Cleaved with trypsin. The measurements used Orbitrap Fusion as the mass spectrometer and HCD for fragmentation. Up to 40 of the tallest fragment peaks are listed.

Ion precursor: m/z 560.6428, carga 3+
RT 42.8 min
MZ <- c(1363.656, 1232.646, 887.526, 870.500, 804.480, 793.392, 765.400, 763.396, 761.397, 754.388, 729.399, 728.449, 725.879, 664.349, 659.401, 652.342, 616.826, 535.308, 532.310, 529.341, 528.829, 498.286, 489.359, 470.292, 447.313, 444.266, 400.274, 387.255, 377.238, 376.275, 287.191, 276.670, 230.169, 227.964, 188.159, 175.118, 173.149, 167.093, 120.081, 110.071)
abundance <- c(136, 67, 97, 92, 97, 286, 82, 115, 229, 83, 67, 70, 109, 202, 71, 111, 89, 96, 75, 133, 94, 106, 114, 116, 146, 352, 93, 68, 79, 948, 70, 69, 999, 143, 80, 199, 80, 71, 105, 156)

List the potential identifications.
1) (tmt)-FASEEPNGSK(tmt)R, confident, 99%

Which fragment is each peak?
immonium F 120.081
y1 175.118
whole tag 230.169
b1 377.238
y6++ 444.266
b3 535.308
y9++ 616.826
y10++ 652.342
y4-NH3 659.401
b4 664.349
a5 765.400
b5 793.392
y6-NH3 870.500
y6 887.526
y9 1232.646

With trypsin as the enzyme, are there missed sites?
It contains 1, located after K10.

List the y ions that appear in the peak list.
y1, y6, y9 and y10.

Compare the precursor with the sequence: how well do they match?
The computed m/z is 560.6421; the error is therefore +1.3 ppm.

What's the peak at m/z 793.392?
That's b5 at m/z 793.392, in other words the first 5 residues (FASEE), charge 1+.